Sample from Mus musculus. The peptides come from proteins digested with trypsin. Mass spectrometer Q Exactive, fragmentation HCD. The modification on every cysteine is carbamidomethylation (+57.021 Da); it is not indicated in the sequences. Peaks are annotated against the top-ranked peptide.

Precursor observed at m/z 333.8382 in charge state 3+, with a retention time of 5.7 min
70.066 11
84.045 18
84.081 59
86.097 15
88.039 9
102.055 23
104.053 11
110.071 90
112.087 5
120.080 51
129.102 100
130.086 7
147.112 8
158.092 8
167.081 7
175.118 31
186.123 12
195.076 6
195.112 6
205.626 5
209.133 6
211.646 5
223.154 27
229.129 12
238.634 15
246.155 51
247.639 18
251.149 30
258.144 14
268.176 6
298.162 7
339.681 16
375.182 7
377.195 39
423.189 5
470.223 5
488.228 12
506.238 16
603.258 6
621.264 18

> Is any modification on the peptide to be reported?
No, nothing to report.

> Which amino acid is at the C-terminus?
R = arginine.

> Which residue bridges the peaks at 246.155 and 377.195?
The residue matching the gap of 131.040 is methionine (M), residue mass 131.040.

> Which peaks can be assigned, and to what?
| m/z | ion |
|---|---|
| 175.118 | y1 |
| 246.155 | y2 |
| 377.195 | y3 |
| 506.238 | y4 |
| 621.264 | y5 |
| 375.182 | y6++ |
| 251.149 | b2 |
| 247.639 | b4++ |
| 158.092 | y1-NH3 |
| 229.129 | y2-NH3 |
| 488.228 | y4-H2O |
| 603.258 | y5-H2O |
| 238.634 | b4-H2O++ |
| 223.154 | a2 |
| 84.045 | imm E-H2O |
| 84.081 | imm K-NH3 |
| 86.097 | imm L/I |
| 88.039 | imm D |
| 102.055 | imm E |
| 104.053 | imm M |
| 110.071 | imm H |
| 112.087 | imm R-NH3 |

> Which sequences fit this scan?
1. HLKDEMAR: 99%